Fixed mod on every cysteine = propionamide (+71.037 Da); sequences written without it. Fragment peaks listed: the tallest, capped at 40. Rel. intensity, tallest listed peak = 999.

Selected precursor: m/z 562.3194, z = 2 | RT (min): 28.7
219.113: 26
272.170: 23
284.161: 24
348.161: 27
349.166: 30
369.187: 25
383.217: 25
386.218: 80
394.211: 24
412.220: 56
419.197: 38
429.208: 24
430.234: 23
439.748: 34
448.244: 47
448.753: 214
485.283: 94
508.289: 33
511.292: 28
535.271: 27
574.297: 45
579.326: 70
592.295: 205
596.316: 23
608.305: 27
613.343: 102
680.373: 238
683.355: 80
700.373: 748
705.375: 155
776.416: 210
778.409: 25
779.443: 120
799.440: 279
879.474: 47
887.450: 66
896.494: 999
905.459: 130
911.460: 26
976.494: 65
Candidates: {"NIPVSQVNPR": "99%"}
Modified residues: none
Elemental formula: C48H82N16O15
Precursor mass error: +8.6 ppm
Share of listed intensity explained: 63%
Cleavages seen: 7 of 9
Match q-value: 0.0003
Precursor neutral mass: 1122.624 Da
Cleavage: one end was not made by the enzyme
Stretches of unproven order: N1-I2, P9-R10
What each peak is:
- y2, 272.170
- int(PVS), 284.161
- y3-17, 369.187
- y3, 386.218
- int(PVSQ), 412.220
- int(SQVN), 429.208
- y8-18^2, 439.748
- y8^2, 448.753
- y4, 485.283
- b5, 511.292
- y5-17, 596.316
- y5, 613.343
- y6-17, 683.355
- y6, 700.373
- y7, 799.440
- y8-17, 879.474
- y8, 896.494

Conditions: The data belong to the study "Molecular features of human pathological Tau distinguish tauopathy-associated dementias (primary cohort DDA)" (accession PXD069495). Organism: Homo sapiens. Conditions of this sample: material: cerebral cortex; clinical group: chronic traumatic encephalopathy; extract: sarkosyl-insoluble fraction. Digestion was done with trypsin. The instrument used was timsTOF Pro.